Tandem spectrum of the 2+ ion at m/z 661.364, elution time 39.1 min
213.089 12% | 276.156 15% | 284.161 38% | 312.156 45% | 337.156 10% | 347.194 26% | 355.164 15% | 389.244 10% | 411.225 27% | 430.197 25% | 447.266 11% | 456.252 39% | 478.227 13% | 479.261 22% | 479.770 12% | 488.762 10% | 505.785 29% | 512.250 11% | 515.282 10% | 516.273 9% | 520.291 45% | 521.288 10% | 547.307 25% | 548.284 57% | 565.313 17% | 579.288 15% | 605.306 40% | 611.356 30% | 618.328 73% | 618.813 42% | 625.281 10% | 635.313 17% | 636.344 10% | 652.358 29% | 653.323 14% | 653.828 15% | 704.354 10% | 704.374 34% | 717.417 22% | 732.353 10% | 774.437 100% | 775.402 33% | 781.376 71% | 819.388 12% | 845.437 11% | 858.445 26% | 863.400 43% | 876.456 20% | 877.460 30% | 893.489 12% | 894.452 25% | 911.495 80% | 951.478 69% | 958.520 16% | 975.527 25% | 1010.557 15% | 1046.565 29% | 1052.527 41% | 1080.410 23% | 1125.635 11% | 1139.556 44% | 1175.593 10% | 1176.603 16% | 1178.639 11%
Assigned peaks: 276.16 -> y2 | 347.19 -> y3 | 547.31 -> y5 | 717.42 -> y7 | 774.44 -> y8 | 911.50 -> y9 | 456.25 -> y9^2 | 1010.56 -> y10 | 505.79 -> y10^2 | 213.09 -> b2 | 312.16 -> b3 | 411.23 -> b4 | 548.28 -> b5 | 605.31 -> b6 | 704.37 -> b7 | 876.46 -> b9 | 975.53 -> b10 | 1046.57 -> b11 | 893.49 -> y9-H2O | 858.45 -> b9-H2O | 479.26 -> b10-H2O^2 | 284.16 -> a3 | 520.29 -> a5 | 652.36 -> p-H2O^2
Matches:
#1 [+26.0157]-EGVVHGVATVAEK	very likely, 85%
Mods: an acetaldehyde adduct on the N-terminus
Calculated monoisotopic mass: 1320.7038 Da
Matched intensity: 48%
Backbone bonds with an ion: 10 of 12
Taxon: Homo sapiens
Order taken from the database: E1-G2, E12-K13

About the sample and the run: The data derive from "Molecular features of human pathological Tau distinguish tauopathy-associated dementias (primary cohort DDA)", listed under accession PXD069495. Organism: Homo sapiens. Experimental condition: material: cerebral cortex; clinical group: chronic traumatic encephalopathy; extract: sarkosyl-insoluble fraction. Protein cleavage by trypsin. Source instrument: timsTOF Pro.